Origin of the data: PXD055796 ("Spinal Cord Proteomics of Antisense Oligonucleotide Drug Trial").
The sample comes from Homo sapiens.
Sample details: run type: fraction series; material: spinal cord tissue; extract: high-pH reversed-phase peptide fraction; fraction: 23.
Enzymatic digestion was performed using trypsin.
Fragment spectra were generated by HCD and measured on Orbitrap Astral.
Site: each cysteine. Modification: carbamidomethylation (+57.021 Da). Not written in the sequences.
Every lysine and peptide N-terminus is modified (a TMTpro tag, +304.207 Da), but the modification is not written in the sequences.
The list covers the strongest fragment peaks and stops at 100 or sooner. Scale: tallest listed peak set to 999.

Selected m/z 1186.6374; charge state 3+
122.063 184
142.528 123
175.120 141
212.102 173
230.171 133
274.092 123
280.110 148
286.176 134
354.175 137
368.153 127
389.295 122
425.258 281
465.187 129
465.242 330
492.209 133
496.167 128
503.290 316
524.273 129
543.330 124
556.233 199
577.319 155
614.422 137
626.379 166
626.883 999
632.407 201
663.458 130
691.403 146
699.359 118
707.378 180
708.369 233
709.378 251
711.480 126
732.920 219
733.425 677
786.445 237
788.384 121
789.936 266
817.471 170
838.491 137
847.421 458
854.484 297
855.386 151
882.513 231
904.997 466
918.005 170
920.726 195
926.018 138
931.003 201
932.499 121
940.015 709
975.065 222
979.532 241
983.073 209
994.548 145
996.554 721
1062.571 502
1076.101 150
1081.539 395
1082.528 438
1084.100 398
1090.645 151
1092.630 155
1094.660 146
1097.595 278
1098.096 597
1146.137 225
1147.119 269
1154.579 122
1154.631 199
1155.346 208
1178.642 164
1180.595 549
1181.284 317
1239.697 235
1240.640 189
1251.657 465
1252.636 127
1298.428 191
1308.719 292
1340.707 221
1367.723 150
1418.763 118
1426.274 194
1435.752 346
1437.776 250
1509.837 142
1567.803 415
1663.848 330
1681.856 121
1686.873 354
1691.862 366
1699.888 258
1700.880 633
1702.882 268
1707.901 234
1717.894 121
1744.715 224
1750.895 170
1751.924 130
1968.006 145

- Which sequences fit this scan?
  CLELKPDNQTALMALAVSFTNESLQR
Confidence in the match: 99%
Next best: n/a

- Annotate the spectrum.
  175.120: y1; 286.176: int(TAL); 465.242: b1; 492.209: int(FTNE); 503.290: y4; 556.233: int(PDNQT); 626.883: b5^2; 707.378: b3; 709.378: y13-H2O^2; 732.920: b7^2; 789.936: b8^2; 847.421: y7; 931.003: b11-H2O^2; 940.015: b11^2; 996.554: b12^2; 1081.539: y9; 1097.595: b14^2; 1098.096: b14^2 M+1; 1180.595: y10; 1251.657: y11; 1426.274: y23^2; 1435.752: y13; 1750.895: y16

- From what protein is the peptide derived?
  Peroxisomal targeting signal 1 receptor (PEX5, P50542), residues 395 to 420.

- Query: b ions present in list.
  b1, b3, b5, b7, b8, b11, b12 and b14.